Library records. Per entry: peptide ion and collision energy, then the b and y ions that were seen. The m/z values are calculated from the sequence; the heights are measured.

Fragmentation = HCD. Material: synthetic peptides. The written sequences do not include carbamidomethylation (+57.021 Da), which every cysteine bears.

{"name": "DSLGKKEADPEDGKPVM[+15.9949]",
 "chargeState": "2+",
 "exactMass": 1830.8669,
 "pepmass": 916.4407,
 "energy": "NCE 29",
 "peak_mz": [166.053, 203.066, 265.122, 316.150, 362.174, 373.172, 490.269, 501.267, 547.291, 585.786, 629.362, 643.299, 662.318, 666.311, 671.810, 730.359, 735.857, 758.404, 758.869, 784.384, 815.411, 829.441, 833.918, 858.927, 888.413, 944.468, 1003.440, 1041.521, 1074.477, 1170.564, 1203.520, 1285.591, 1331.615, 1342.612, 1470.707],
 "relInt": [0.09, 0.01, 0.04, 0.01, 1.00, 0.07, 0.02, 0.05, 0.37, 0.01, 0.12, 0.04, 0.06, 0.02, 0.01, 0.07, 0.21, 0.12, 0.09, 0.08, 0.08, 0.17, 0.46, 0.29, 0.94, 0.98, 0.08, 0.01, 0.08, 0.05, 0.09, 0.19, 0.06, 0.01, 0.11],
 "annotation": ["y1", "b2", "y2", "b3", "y3", "b4", "y4", "b5", "y5", "b11²⁺", "b6", "b12²⁺", "y6", "y12²⁺", "b13²⁺", "y13²⁺", "b14²⁺", "b7", "y14²⁺", "b15²⁺", "y15²⁺", "b8", "b16²⁺", "y16²⁺", "y8", "b9", "y9", "b10", "y10", "b11", "y11", "b12", "y12", "b13", "b14"]}

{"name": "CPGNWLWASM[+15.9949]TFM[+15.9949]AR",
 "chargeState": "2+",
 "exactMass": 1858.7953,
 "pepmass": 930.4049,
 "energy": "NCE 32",
 "peak_mz": [175.119, 246.156, 258.091, 315.112, 393.191, 429.155, 540.260, 615.234, 641.308, 728.318, 788.343, 875.375, 914.398, 946.412, 1132.491, 1245.575, 1431.655],
 "relInt": [0.23, 0.10, 0.21, 0.63, 0.08, 0.74, 0.22, 0.42, 0.08, 0.26, 0.10, 0.39, 0.12, 0.77, 1.00, 0.63, 0.11],
 "annotation": ["y1", "y2", "b2", "b3", "y3", "b4", "y4", "b5", "y5", "b6", "y6", "y7", "b7", "y8", "y9", "y10", "y11"]}

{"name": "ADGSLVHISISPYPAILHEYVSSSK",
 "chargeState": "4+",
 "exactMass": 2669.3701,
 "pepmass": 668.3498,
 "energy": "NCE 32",
 "peak_mz": [147.113, 187.071, 234.145, 244.093, 321.177, 331.125, 340.672, 397.214, 408.209, 440.730, 444.238, 468.725, 497.272, 498.593, 507.277, 525.267, 530.944, 540.788, 543.277, 559.954, 581.809, 589.314, 617.327, 665.854, 670.341, 680.336, 710.041, 719.372, 743.063, 747.385, 780.758, 793.420, 795.912, 799.383, 809.769, 811.433, 828.776, 839.428, 867.118, 880.452, 895.970, 936.442, 939.486, 993.536, 996.028, 1049.526, 1064.557, 1080.568, 1162.610, 1233.647, 1330.700, 1437.737, 1493.763, 1590.816, 1677.848],
 "relInt": [0.05, 0.32, 0.06, 0.05, 0.06, 0.02, 0.01, 0.01, 0.11, 0.02, 0.06, 0.12, 0.01, 0.01, 0.06, 0.07, 0.05, 0.02, 0.01, 0.02, 0.08, 0.02, 0.07, 1.00, 0.10, 0.07, 0.09, 0.01, 0.02, 0.12, 0.01, 0.05, 0.23, 0.15, 0.02, 0.01, 0.13, 0.14, 0.08, 0.08, 0.02, 0.29, 0.11, 0.03, 0.06, 0.19, 0.06, 0.04, 0.06, 0.04, 0.18, 0.01, 0.02, 0.03, 0.01],
 "annotation": ["y1", "b2", "y2", "b3", "y3", "b4", "b7²⁺", "b8²⁺", "y4", "b9²⁺", "y12³⁺", "y8²⁺", "b10²⁺", "y13³⁺", "y5", "y9²⁺", "y14³⁺", "b11²⁺", "b6", "y15³⁺", "y10²⁺", "b12²⁺", "y11²⁺", "y12²⁺", "y6", "b7", "y19³⁺", "b14²⁺", "y20³⁺", "y13²⁺", "y21³⁺", "b8", "y14²⁺", "y7", "y22³⁺", "b16²⁺", "y23³⁺", "y15²⁺", "y24³⁺", "b9", "y16²⁺", "y8", "y17²⁺", "b10", "y18²⁺", "y9", "y19²⁺", "b11", "y10", "y11", "y12", "b14", "y13", "y14", "y15"]}